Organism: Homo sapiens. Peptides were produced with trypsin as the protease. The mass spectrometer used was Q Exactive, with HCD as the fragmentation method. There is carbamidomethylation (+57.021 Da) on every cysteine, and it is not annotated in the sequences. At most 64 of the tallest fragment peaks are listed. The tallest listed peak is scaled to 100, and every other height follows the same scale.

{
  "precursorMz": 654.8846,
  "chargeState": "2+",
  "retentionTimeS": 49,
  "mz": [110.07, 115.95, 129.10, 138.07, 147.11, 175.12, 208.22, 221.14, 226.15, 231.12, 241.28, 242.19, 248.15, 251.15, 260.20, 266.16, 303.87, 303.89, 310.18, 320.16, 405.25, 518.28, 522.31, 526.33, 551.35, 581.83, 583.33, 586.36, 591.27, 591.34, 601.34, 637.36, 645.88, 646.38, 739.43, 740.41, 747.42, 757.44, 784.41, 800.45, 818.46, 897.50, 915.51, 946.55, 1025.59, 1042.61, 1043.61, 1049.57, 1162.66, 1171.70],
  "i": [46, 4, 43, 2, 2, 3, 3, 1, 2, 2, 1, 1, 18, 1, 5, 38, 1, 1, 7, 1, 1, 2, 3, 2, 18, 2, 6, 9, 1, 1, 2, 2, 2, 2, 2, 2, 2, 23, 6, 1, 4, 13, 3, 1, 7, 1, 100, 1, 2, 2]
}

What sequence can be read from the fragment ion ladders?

A precursor at m/z 654.8846 with charge 2+ means a neutral mass of 1307.755 Da.

Reading from the C-terminal end, the y series starts at water plus a proton (19.018):
y1 147.11: +128.09 = K
y2 260.20: +113.09 = L/I
y4 518.28: +258.08 = maybe E + E
y5 646.38: +128.10 = K
y6 747.42: +101.04 = T
y7 818.46: +71.04 = A
y8 946.55: +128.09 = K
y9 1043.61: +97.06 = P
y10 1171.70: +128.09 = K
Whole peptide (MH+) minus the last y ion: 137.06 = H

b ions, from the N-terminus, starting at a proton (1.007):
b2 266.16: +265.15 = possibly H + K
b? 1049.57: +783.41 = residues left unassigned
b? 1162.66: +113.09 = L/I
How far from the last b ion to MH+ minus water? 128.09 = K

The steps fix HKPKATK<gap 258.08>LK, where a mass stands for residues that they leave open. L is written for L/I.

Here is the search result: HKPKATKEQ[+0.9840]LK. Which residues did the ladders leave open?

258.08 = EQ[+0.9840] (calculated 258.085)
The peptide's calculated mass is 1307.756 Da.

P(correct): 0.98
Peak assignments: 147.11: y1 | 260.20: y2 | 518.28: y4 | 646.38: y5 | 747.42: y6 | 818.46: y7 | 946.55: y8 | 1043.61: y9 | 522.31: y9²⁺ | 1171.70: y10 | 586.36: y10²⁺ | 266.16: b2 | 1049.57: b9 | 1162.66: b10 | 581.83: b10²⁺ | 129.10: y1-H2O | 242.19: y2-H2O | 800.45: y7-H2O | 1025.59: y9-H2O | 248.15: b2-H2O | 645.88: parent-H2O²⁺ | 226.15: int. KP | 526.33: int. PKATK | 110.07: imm(H)